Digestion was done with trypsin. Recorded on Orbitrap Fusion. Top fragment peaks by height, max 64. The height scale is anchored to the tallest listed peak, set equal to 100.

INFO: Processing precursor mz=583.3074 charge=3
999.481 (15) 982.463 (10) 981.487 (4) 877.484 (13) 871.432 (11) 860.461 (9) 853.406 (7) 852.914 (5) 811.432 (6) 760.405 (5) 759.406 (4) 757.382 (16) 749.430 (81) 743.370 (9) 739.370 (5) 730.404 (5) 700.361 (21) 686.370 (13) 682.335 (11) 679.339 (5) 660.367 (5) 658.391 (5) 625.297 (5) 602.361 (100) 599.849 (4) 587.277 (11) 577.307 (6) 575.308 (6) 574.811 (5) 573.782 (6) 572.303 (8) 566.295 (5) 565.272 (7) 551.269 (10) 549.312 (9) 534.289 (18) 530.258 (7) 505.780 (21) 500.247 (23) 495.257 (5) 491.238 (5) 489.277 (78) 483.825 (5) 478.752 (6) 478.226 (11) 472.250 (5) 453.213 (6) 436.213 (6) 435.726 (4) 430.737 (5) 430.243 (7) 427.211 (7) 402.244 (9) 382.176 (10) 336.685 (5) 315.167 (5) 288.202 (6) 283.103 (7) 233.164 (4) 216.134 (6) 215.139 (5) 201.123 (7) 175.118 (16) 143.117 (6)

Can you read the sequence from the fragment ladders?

Converting the precursor at m/z 583.3074 (3+) to neutral mass gives 1746.900 Da.

The y series goes from the C-terminus, and its starting value is water plus a proton (19.018):
y1 175.118: +156.100 = R
y2 288.202: +113.084 = L/I
y3 402.244: +114.042 = N
y4 489.277: +87.033 = S
y5 602.361: +113.084 = L/I
y6 749.430: +147.069 = F
y7 877.484: +128.054 = Q
Last y -> MH+ (whole peptide): 870.42 = an unassigned stretch

Reading from the N-terminal end, the b series starts at a proton (1.007):
b 530.258: +529.251 = an unassigned stretch
b 587.277: +57.019 = G
b 700.361: +113.084 = L/I
b 757.382: +57.021 = G
b 871.432: +114.050 = N
b 999.481: +128.049 = Q

The steps fix (529.251 Da)GLGNQFLSNLR, where a mass stands for residues that they leave open. L stands for leucine or isoleucine, which have the same mass.

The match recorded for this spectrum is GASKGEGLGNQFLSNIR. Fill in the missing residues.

529.251 = GASKGE (calculated 529.250)
Peptide mass: 1746.901 Da (calculated).

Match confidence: high, 99%
Fragment ions: 175.12 y1+, 201.12 int. LS, 216.13 int. SK, 288.20 y2+, 315.17 int. KGE, 402.24 y3+, 427.21 b10-H2O++, 430.24 y7-H2O++, 430.74 y7-NH3++, 436.21 b10++, 472.25 y4-NH3+, 489.28 y4+, 491.24 b11-H2O++, 500.25 b11++, 530.26 b6+, 565.27 b12-NH3++, 573.78 b12++, 577.31 precursor-H2O+++, 587.28 b7+, 602.36 y5+, 700.36 b8+, 739.37 b9-H2O+, 749.43 y6+, 757.38 b9+, 853.41 b10-H2O+, 860.46 y7-NH3+, 871.43 b10+, 877.48 y7+, 981.49 b11-H2O+, 982.46 b11-NH3+, 999.48 b11+